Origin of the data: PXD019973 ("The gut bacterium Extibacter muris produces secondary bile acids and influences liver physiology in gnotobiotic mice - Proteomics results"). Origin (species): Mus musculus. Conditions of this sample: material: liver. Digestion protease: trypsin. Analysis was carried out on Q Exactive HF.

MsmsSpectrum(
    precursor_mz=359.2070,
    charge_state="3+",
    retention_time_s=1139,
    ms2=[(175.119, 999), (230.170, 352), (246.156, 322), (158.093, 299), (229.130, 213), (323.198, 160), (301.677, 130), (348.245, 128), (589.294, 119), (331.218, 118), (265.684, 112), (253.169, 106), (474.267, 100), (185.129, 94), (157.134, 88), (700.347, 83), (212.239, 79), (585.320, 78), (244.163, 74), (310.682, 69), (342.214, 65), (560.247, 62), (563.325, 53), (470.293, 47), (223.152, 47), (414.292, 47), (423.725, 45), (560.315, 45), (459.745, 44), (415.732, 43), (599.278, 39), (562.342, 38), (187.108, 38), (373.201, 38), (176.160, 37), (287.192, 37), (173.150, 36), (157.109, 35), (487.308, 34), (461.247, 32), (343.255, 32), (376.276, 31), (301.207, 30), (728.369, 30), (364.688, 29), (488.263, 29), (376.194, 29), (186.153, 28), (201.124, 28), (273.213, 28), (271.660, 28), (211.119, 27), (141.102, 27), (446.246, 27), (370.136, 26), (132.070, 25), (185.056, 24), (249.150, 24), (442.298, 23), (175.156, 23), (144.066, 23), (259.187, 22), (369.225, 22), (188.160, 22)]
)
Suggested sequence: (+229.16)-TRDDLAR
Estimated confidence: 0.99
Alternative assignments: none
Formula: C41[13C]4H79N14[15N]O15
Precursor error: +0.7 ppm
Intensity explained: 64%
Bonds covered: 5 of 6
Observed mass: 1074.599 Da
Order not fixed by the main ion series: D4-L5
Peaks accounted for:
157.109 y1-H2O
157.134 int(LA-CO)
158.093 y1-NH3
175.119 y1
185.129 int(LA)
229.130 y2-NH3
230.170 intact tag
244.163 b2++
246.156 y2
301.677 b3++
331.218 b1
342.214 y3-NH3
364.688 y6-NH3++
373.201 y6++
415.732 b5++
470.293 b2-NH3
474.267 y4
585.320 b3-NH3
589.294 y5
700.347 b4-NH3
728.369 y6-NH3